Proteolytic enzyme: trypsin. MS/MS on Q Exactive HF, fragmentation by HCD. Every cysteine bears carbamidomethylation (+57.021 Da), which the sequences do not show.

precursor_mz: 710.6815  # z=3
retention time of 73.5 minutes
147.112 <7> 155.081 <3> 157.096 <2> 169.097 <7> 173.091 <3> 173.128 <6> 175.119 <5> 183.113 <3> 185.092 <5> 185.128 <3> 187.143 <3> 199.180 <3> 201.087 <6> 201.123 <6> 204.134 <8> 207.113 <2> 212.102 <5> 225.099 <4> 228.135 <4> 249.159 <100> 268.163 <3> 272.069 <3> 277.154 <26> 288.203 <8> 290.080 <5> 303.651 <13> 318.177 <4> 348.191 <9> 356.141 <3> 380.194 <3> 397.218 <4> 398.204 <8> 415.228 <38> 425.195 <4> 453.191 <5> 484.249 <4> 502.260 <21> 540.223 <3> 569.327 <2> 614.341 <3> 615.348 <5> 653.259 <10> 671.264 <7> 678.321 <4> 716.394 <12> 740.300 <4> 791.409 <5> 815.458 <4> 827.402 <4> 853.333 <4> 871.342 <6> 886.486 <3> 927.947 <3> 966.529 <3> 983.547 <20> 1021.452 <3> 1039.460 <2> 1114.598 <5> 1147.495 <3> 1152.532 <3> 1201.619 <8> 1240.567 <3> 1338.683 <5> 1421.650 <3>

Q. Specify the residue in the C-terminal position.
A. Lysine [K].

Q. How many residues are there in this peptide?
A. Number of residues: 20.

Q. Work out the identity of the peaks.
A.
147.112 y(1) +K
204.134 y(2) +G
318.177 y(3) +N
415.228 y(4) +P
502.260 y(5) +S
615.348 y(6) +L
716.394 y(7) +T
815.458 y(8) +V
886.486 y(9) +A
983.547 y(10) +P
1114.598 y(11) +M
1201.619 y(12) +S
1338.683 y(13) +H
827.402 y(16)++ +PSM
277.154 b(2) +YI
348.191 b(3) +A
1147.495 b(10)
397.218 y(4)-H2O
398.204 y(4)-NH3
484.249 y(5)-H2O
966.529 y(10)-NH3
249.159 a(2)
157.096 int(PS-CO)
169.097 int(PA)
173.091 int(AE-CO)
173.128 int(VT-CO)
183.113 int(VT-H2O)
185.092 int(PS)
185.128 int(IA)
201.087 int(AE)
201.123 int(VT)
212.102 int(PN)
225.099 int(HS)
268.163 int(PAV)
453.191 int(PSMH)
540.223 int(PSMHS)
569.327 int(PAVTLS)
671.264 int(PSMHSM)

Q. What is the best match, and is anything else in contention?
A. YIAEPSMHSMPAVTLSPNGK
Confidence: 99%

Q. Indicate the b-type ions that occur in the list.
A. b2, b3 and b10.

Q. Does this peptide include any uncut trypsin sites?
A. Missed cleavages: none.